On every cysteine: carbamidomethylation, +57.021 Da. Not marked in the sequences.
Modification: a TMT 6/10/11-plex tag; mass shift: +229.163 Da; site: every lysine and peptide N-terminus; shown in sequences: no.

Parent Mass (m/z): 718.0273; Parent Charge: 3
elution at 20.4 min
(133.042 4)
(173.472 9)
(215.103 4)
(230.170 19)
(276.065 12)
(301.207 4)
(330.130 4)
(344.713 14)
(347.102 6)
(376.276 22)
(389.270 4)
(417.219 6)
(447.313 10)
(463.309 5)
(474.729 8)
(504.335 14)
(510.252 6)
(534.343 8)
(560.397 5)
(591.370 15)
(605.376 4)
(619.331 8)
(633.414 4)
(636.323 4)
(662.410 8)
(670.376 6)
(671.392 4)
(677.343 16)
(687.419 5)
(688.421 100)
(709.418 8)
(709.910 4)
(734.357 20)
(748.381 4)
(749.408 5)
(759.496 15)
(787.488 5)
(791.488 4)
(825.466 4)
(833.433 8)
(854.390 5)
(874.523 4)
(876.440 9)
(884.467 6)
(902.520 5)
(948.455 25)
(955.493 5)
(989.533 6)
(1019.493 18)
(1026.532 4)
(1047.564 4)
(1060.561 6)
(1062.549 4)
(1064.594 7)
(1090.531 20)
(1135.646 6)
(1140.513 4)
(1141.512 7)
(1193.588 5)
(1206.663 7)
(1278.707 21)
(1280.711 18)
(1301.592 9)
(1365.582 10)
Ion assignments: 376.276 [y1 +K] | 504.335 [y2 +Q] | 591.370 [y3 +S] | 688.421 [y4 +P] | 344.713 [y4++] | 787.488 [y5 +V] | 902.520 [y6 +D] | 1062.549 [y7 +C] | 619.331 [b3 +M[Oxidation]EL] | 734.357 [b4 +D] | 833.433 [b5 +V] | 948.455 [b6 +D] | 1019.493 [b7 +A] | 1090.531 [b8 +A] | 1365.582 [b10 +CD] | 671.392 [y4-NH3] | 955.493 [b7-CH4SO] | 1026.532 [b8-CH4SO] | 1301.592 [b10-CH4SO] | 215.103 [int. DV] | 276.065 [int. CD] | 330.130 [int. DVD] | 347.102 [int. ACD] | 133.042 [imm C(cam)] | 230.170 [cleaved tag]
Ranking: {"M[Oxidation]ELDVDAACDVPSQK": "near certain"}
Calculated mass: 2151.0594 Da
Backbone bonds with an ion: 12 of 14
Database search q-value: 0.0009
Source protein: Pherophorin domain-containing protein (CHLRE_05g238687v5, A0A2K3DT09)
Protein's organism: Chlamydomonas reinhardtii
Observed mass: 2151.060 Da
Stretches of unproven order: M1-L3

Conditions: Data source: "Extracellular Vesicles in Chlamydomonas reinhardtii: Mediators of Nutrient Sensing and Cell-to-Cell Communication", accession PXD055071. Organism: Chlamydomonas reinhardtii. Recorded for this sample: material: extracellular vesicles from culture medium. Digestion enzyme: trypsin. MS/MS on Orbitrap Fusion, fragmentation by HCD.